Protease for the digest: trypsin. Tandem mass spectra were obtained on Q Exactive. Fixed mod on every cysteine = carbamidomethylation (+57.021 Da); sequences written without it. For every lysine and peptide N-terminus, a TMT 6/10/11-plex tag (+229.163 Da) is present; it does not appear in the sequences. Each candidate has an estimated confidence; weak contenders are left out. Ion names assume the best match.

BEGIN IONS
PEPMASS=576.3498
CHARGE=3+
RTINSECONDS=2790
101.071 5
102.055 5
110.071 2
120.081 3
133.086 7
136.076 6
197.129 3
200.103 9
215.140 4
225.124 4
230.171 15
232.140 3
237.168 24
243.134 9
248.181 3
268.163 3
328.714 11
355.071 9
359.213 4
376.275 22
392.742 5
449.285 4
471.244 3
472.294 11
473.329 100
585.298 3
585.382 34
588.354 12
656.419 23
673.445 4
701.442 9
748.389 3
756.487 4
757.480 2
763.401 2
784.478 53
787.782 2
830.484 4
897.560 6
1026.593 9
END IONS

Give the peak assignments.
- 376.275: y(1)
- 473.329: y(2)
- 237.168: y(2)++
- 588.354: y(3)
- 701.442: y(4)
- 830.484: y(5)
- 359.213: b(1)
- 472.294: b(2)
- 585.382: b(3)
- 656.419: b(4)
- 784.478: b(5)
- 897.560: b(6)
- 756.487: a(5)
- 200.103: internal AQ
- 215.140: internal LE-CO
- 225.124: internal LE-H2O
- 243.134: internal LE
- 471.244: internal LELD
- 101.071: Q immonium
- 102.055: E immonium
- 230.171: whole tag

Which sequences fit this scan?
ELIAQLELDPK
Probability: 0.99

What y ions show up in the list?
y1, y2, y3, y4 and y5.

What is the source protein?
Ephexin-1 (Ngef, Q8CHT1), residues 389 to 399.

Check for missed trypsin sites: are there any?
None.